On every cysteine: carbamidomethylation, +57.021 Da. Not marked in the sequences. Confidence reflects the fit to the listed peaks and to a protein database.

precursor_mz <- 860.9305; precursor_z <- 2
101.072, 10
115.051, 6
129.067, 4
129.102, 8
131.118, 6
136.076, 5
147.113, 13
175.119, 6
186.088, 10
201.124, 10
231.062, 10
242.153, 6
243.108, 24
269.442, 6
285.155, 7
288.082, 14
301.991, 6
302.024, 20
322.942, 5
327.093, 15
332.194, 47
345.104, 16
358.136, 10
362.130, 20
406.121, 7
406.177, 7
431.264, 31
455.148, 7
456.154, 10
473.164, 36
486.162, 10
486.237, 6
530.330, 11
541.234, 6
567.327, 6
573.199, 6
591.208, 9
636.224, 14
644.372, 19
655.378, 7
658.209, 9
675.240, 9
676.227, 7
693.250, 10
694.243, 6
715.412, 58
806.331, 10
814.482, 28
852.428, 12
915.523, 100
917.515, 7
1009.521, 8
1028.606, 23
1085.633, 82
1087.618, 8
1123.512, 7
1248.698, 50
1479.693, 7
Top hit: DDGGQYGITVANVVGQK
Estimated confidence: almost certain, 99%
PTMs: none | Chemical formula: C73H117N21O27 | Explained intensity: 76% | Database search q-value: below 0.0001 | From protein: Titin (TTN, Q8WZ42) | Location: 24222-24238 | Protein's organism: Homo sapiens
Ions assigned: 101.072 immonium Q, 115.051 int GG, 129.102 y1-H2O, 136.076 immonium Y, 147.113 y1, 186.088 int GQ, 201.124 int TV, 231.062 b2, 243.108 int GGQ, 285.155 int VAN, 288.082 b3, 327.093 b4-H2O, 332.194 y3, 345.104 b4, 358.136 int DGGQ, 431.264 y4, 455.148 b5-H2O, 473.164 b5, 530.330 y5, 636.224 b6, 644.372 y6, 675.240 b7-H2O, 676.227 b7-NH3, 693.250 b7, 715.412 y7, 806.331 b8, 814.482 y8, 915.523 y9, 1028.606 y10, 1085.633 y11, 1248.698 y12

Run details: The sample was taken from Homo sapiens. Recorded for this sample: run type: pooled QC; method: Q Exactive HF-X, label-free data-dependent acquisition, unfractionated. Proteins were subjected to digestion with trypsin. The spectra were recorded with HCD fragmentation.